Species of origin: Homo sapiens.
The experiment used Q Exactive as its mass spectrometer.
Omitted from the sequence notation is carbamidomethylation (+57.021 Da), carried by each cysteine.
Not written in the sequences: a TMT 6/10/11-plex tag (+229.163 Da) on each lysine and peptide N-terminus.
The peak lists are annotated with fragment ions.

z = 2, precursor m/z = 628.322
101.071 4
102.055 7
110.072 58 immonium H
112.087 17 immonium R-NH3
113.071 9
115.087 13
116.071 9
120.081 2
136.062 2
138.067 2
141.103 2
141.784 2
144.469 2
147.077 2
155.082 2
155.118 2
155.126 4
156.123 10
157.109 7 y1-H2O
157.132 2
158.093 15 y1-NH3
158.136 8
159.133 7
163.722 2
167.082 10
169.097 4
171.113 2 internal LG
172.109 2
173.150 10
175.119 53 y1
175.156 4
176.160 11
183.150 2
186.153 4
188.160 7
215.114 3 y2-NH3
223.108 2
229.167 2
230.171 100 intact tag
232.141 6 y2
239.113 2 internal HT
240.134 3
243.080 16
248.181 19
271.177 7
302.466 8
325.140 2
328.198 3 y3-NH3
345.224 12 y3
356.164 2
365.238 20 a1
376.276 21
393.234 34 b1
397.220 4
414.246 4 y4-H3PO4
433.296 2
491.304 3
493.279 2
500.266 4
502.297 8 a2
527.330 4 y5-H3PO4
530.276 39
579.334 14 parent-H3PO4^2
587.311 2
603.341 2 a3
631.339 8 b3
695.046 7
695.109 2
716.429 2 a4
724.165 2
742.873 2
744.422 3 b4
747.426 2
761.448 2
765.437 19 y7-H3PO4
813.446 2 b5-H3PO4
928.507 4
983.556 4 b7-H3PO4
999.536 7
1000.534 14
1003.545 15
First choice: YHTLS(ph)LGR
Match probability: 0.99
PTMs: phosphorylation on S5 | Calculated monoisotopic mass: 1254.6325 Da | Species: Homo sapiens | Observed mass: 1254.629 Da | Residues the ladder does not order: H2-T3